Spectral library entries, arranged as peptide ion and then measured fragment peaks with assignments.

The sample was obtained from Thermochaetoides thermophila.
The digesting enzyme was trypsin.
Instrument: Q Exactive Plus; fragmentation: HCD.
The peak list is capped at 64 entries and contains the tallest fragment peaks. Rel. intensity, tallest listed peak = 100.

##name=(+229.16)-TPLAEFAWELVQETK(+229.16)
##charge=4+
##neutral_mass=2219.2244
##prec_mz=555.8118
mass  rel_int  annotation
101.070  9  immonium Q
102.055  15  immonium E
110.071  4
120.080  64  immonium F
159.091  38  immonium W
173.465  41
173.474  8
179.047  6
185.164  4
187.086  4
200.641  12
201.086  7  internal-AE
214.638  4
228.134  4  internal-VQ
230.169  12  whole tag
239.165  7  y(2)²⁺
241.081  4
243.133  6  internal-EL
248.180  11
258.107  4  internal-QE
258.123  11  internal-AW
288.134  5  internal-WE-CO
299.102  7
306.699  6
316.128  21  internal-WE
331.217  20  b(1)
348.154  4  internal-AEF
349.704  6
350.196  6
358.709  23  y(4)-H2O²⁺
371.220  6
376.274  40  y(1)
387.167  10  internal-AWE
429.212  8  internal-WEL
444.753  12
459.314  4  y(2)-H2O
476.319  4
477.322  57  y(2)
480.272  9
500.250  5  internal-AWEL
513.359  6  a(3)
534.234  6  internal-EFAW
541.353  46  b(3)
562.340  5
584.395  4  a(4)
588.353  12  y(3)-H2O
606.364  52  y(3)
612.390  41  b(4)
647.316  5
662.058  4
699.385  7
713.435  6  a(5)
716.416  10  y(4)-H2O
717.398  19  y(4)-NH3
734.423  50  y(4)
741.433  100  b(5)
833.492  18  y(5)
888.505  15  b(6)
946.572  12  y(6)
959.537  54  b(7)
1075.611  5  y(7)
1145.602  8
1274.661  5  b(9)
1931.357  7
//
Confidence in the match: confident, 99%

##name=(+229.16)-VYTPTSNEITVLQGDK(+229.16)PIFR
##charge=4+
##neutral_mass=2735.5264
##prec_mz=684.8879
mass  rel_int  annotation
102.055  7  immonium E
110.071  10
120.081  9  immonium F
136.075  5  immonium Y
149.556  14
149.569  5
159.091  5
173.128  5
173.465  6
175.119  11  y(1)
202.082  5  internal-SN
230.170  11  whole tag
248.180  9
289.161  9
306.657  15
325.185  6
329.238  6  b(1)
376.275  12
422.239  12
430.738  5
433.296  13
445.294  36  y(5)²⁺
468.733  26
492.301  11  b(2)
515.257  16
517.274  28
531.318  15  y(7)²⁺
532.365  5
550.265  34
552.278  6
561.286  16
575.338  6  b(3)-H2O
593.349  61  b(3)
595.347  25  y(8)²⁺
609.803  6
612.309  57
623.799  50
651.889  47  y(9)²⁺
666.345  7
680.341  49
701.423  31  y(10)²⁺
726.352  35
736.884  15
751.947  100  y(11)²⁺
773.438  7  b(5)-H2O
778.402  42
786.415  5
791.449  26  b(5)
799.402  13
808.490  34  y(12)²⁺
839.437  10
842.923  16
851.929  10
860.470  11  b(6)-H2O
873.008  10  y(13)²⁺
878.481  14  b(6)
889.583  6  y(5)
930.032  6  y(14)²⁺
936.483  22
992.524  11  b(7)
1012.589  6
1033.541  6
1061.627  6  y(7)
1121.565  19  b(8)
//
Confidence in the match: confident, 99%

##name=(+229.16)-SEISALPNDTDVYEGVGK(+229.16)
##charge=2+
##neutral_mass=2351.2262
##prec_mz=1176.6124
mass  rel_int  annotation
136.075  2  immonium Y
169.195  2
173.149  3
173.465  17
173.474  2
176.159  3
230.170  30  whole tag
248.180  5
289.207  3  a(1)
317.201  7  b(1)
327.128  3  internal-PND
376.274  15  y(1)
418.249  7  a(2)
433.296  33  y(2)
446.244  36  b(2)
531.332  10  a(3)
532.365  5  y(3)
543.202  8  internal-PNDTD
559.327  25  b(3)
589.386  35  y(4)
618.364  3  a(4)
628.350  5  b(4)-H2O
642.274  5  internal-PNDTDV
646.360  42  b(4)
689.400  15  a(5)
699.385  16  b(5)-H2O
716.398  4
717.397  93  b(5)
719.423  4
761.883  3  y(12)²⁺
762.380  3  y(12)²⁺+i
802.487  14  a(6)
829.477  3
830.387  2
830.481  100  b(6)
881.491  29  y(6)
962.555  2  y(7)-H2O
980.557  27  y(7)
991.396  2
1001.846  2
1041.571  4  b(8)
1095.585  9  y(8)
1099.061  3
1154.611  3
1156.609  11  b(9)
1167.618  11  prec-H2O²⁺
1196.631  16  y(9)
1311.661  5  y(10)
1365.615  2
1366.636  3
1372.675  10  b(11)
1425.699  4  y(11)
1444.375  2
1471.739  4  b(12)
1475.620  2
1504.744  4  y(12)-H2O
1505.732  5  y(12)-NH3
1522.752  53  y(12)
1634.816  3  b(13)
1635.830  6  y(13)
1706.881  2  y(14)
1764.851  2
1794.891  3
1931.699  4
//
Confidence in the match: confident, 99%

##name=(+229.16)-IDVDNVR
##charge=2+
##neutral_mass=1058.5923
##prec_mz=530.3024
mass  rel_int  annotation
110.071  15
112.087  6  immonium R-NH3
116.070  4
120.081  4
136.075  6
158.092  12  y(1)-NH3
173.149  3
173.468  6
175.118  59  y(1)
230.170  46  whole tag
248.180  42
257.160  4  y(2)-NH3
271.176  4
272.171  9
274.188  4  y(2)
288.202  100
312.155  3
315.258  16  a(1)
343.253  25  b(1)
369.199  4
371.202  8  y(3)-NH3
376.275  8
388.229  61  y(3)
403.229  17
444.301  19
456.270  5
458.280  40  b(2)
507.793  4
508.821  4
518.255  3
518.346  4
521.297  6  prec-H2O²⁺
521.800  7  prec-H2O²⁺+i
532.261  7
557.347  15  b(3)
602.324  45  y(5)
602.868  8
615.306  5
642.851  4
643.362  5
656.381  14
657.896  5
658.398  11
671.374  4
672.375  82  b(4)
707.371  4
716.348  4
717.352  24  y(6)
727.383  4
735.884  7
736.386  8
758.424  6  a(5)
771.407  66
785.415  4
786.418  56  b(5)
830.434  11
857.492  9  a(6)
884.437  3
885.488  15  b(6)
887.458  8
901.472  23
902.471  51
904.483  43
905.481  68
//
Confidence in the match: confident, 99%

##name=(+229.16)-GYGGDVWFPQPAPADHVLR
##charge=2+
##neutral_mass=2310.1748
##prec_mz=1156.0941
mass  rel_int  annotation
110.071  3  immonium H
173.460  3
173.469  24
175.118  12  y(1)
226.118  4  internal-PQ
230.170  24  whole tag
237.134  3  internal-HV
248.180  7
259.196  3  a(1)
284.123  3  internal-PAD
287.191  9  b(1)
288.201  4  y(2)
376.274  4
387.269  3  y(3)
392.222  8
421.181  4  internal-PADH
422.259  9  a(2)
450.253  11  b(2)
452.212  3  internal-PAPAD
507.273  4  b(3)
507.306  4  y(4)-NH3
520.250  6  internal-PADHV
524.329  83  y(4)
564.296  3  b(4)
581.326  3
582.308  4
589.271  4  internal-PAPADH
607.339  5
639.356  3  y(5)
679.323  100  b(5)
688.339  3
750.397  6  a(6)
778.391  42  b(6)
790.417  7  y(7)-NH3
801.423  4
807.445  17  y(7)
824.391  3
878.481  4  y(8)
913.444  3
920.481  4
936.475  20  a(7)
958.509  3  y(9)-NH3
963.466  5
964.470  55  b(7)
975.535  33  y(9)
1012.996  4  y(18)²⁺
1069.533  3
1083.543  17  a(8)
1086.576  3  y(10)-NH3
1103.593  3  y(10)
1111.539  58  b(8)
1147.089  6  prec-H2O²⁺
1147.586  13  prec-NH3²⁺
1183.616  7  y(11)-NH3
1200.645  78  y(11)
1225.611  3
1330.703  3
1336.649  12  b(10)
1347.712  22  y(12)
1504.741  4  b(12)
1505.734  5  b(12)+i
1533.786  10  y(13)
1632.859  9  y(14)
1931.564  3
//
Confidence in the match: confident, 99%